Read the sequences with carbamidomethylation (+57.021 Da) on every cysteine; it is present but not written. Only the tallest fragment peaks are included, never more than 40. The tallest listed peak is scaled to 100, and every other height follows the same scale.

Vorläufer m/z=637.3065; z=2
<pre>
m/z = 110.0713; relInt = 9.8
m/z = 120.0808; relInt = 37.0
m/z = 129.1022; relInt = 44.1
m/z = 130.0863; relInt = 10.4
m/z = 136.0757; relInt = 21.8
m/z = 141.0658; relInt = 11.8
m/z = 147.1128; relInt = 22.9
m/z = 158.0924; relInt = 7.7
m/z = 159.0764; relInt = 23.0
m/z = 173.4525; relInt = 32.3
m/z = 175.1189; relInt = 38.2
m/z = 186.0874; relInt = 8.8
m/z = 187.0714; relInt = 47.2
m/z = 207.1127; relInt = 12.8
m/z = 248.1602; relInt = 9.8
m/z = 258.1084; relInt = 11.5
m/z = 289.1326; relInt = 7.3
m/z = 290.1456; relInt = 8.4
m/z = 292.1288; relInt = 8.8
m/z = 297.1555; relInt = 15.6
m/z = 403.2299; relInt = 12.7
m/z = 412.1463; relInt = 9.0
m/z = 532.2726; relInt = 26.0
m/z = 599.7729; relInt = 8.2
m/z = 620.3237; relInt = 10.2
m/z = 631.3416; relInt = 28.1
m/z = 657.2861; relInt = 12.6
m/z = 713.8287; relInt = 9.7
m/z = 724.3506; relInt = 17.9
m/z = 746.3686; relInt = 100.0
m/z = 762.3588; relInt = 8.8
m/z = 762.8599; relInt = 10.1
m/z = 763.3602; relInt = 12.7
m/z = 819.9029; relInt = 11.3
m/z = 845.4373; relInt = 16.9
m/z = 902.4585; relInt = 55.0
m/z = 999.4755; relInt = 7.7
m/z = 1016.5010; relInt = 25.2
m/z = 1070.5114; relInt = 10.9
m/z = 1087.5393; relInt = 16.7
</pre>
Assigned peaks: {"y1": 175.1189, "y2": 290.1456, "y3": 403.2299, "y4": 532.2726, "y5": 631.3416, "y6": 746.3686, "y7": 845.4373, "y8": 902.4585, "y9": 1016.5010, "y10": 1087.5393, "b2": 187.0714, "b3": 258.1084, "y1-17": 158.0924, "y9-17": 999.4755, "y10-17": 1070.5114, "b5-17": 412.1463, "a2": 159.0764, "int(AN)": 186.0874}
Call: GEANGVDVEIDR
ID confidence: 99%
PTMs: none
Error: +3.0 ppm
Intensity explained: 57%
Bonds covered: 10 of 11
Protein: Flagellar Assembly Protein A N-terminal region domain-containing protein (SMUL_1476, A0AA86ALC4)
Location: 403-414

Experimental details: Species in the dataset: Sulfurospirillum multivorans and Sulfurospirillum cavolei NBRC 109482. Experimental condition: material: cells; extract: crude extract, short SDS gel cleanup. Protease used: trypsin. Which instrument and fragmentation? Orbitrap Fusion and HCD.